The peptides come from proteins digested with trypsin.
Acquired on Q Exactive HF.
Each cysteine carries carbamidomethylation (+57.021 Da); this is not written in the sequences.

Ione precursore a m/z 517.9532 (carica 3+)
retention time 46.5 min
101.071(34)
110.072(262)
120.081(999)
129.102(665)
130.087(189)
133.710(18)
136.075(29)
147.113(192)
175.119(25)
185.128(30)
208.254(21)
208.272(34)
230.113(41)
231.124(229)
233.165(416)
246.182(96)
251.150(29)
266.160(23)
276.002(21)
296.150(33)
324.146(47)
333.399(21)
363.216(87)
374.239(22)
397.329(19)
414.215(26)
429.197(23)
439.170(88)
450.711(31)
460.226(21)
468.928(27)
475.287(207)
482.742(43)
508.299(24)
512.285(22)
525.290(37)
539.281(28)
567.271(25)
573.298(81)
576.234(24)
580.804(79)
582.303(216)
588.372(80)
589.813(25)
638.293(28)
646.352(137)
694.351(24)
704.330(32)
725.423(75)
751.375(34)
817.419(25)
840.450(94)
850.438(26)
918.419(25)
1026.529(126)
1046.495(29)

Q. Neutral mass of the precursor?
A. (m/z − 1.00728) × 3 = 1550.838 Da.

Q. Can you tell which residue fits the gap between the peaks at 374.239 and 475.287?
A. The gap amounts to 101.048; the matching residue is threonine (T) at residue mass 101.048.

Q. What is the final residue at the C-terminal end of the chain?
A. Lysine (K).

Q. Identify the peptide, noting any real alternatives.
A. FLKHWDHLTQVK
ID confidence: 0.99

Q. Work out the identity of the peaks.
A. 101.071: imm(Q); 110.072: imm(H); 120.081: imm(F); 129.102: y_1-18; 130.087: y_1-17; 147.113: y_1; 230.113: int TQ; 233.165: a_2; 246.182: y_2; 251.150: int HL; 266.160: int KH; 296.150: int HW-28; 324.146: int HW; 363.216: y_6^2+; 374.239: y_3; 414.215: b_6^2+; 439.170: int HWD; 468.928: y_11^3+; 475.287: y_4; 482.742: b_7^2+; 508.299: b_4-18; 512.285: precursor-17^3+; 539.281: b_8^2+; 567.271: int KHWD; 573.298: y_9-18^2+; 576.234: int HWDH; 580.804: b_9-18^2+; 582.303: y_9^2+; 588.372: y_5; 589.813: b_9^2+; 646.352: y_10^2+; 725.423: y_6; 840.450: y_7; 1026.529: y_8